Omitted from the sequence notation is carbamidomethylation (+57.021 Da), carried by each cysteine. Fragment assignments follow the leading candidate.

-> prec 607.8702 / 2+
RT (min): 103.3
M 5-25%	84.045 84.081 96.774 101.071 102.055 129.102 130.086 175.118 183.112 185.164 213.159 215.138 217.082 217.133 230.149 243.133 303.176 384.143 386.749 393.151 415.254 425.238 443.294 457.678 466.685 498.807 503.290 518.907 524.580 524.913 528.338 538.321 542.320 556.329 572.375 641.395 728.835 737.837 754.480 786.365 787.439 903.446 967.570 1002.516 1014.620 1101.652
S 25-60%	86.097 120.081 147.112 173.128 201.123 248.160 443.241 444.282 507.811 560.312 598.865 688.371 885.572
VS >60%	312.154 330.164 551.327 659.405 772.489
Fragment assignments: y1 +K at 147.112 | y2 +T at 248.160 | y4 +PV at 444.282 | y5 +K at 572.375 | y6 +S at 659.405 | y7 +L at 772.489 | y7^2 at 386.749 | y8 +L at 885.572 | y8^2 at 443.294 | y9 +E at 1014.620 | y9^2 at 507.811 | y10 +S at 1101.652 | y10^2 at 551.327 | b2 +LS at 201.123 | b3 +E at 330.164 | b5 +LL at 556.329 | b9 at 967.570 | y1-H2O at 129.102 | y1-NH3 at 130.086 | y2-H2O at 230.149 | y6-H2O at 641.395 | y7-H2O at 754.480 | y9-H2O^2 at 498.807 | y10-H2O^2 at 542.320 | b2-H2O at 183.112 | b3-H2O at 312.154 | b4-H2O at 425.238 | b5-H2O at 538.321 | a2 at 173.128 | a5 at 528.338 | precursor-H2O^2 at 598.865 | int EL-CO at 215.138 | int SE at 217.082 | int EL at 243.133 | imm E-H2O at 84.045 | imm K-NH3 at 84.081 | imm L/I at 86.097 | imm E at 102.055
Ranking:
- LSELLSKPVTK: 0.99
Modified residues: none | Chemical formula: C55H99N13O17 | Mass error: -1.9 ppm | Bonds covered: 9 of 10 | Observed mass: 1213.726 Da | Order not shown by the fragments: P8-V9

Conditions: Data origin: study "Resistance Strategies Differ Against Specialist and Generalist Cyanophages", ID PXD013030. The sample: organism: Synechococcus; treatment: cyanophage infection. The digesting enzyme was trypsin. Data were collected with HCD fragmentation on Q Exactive.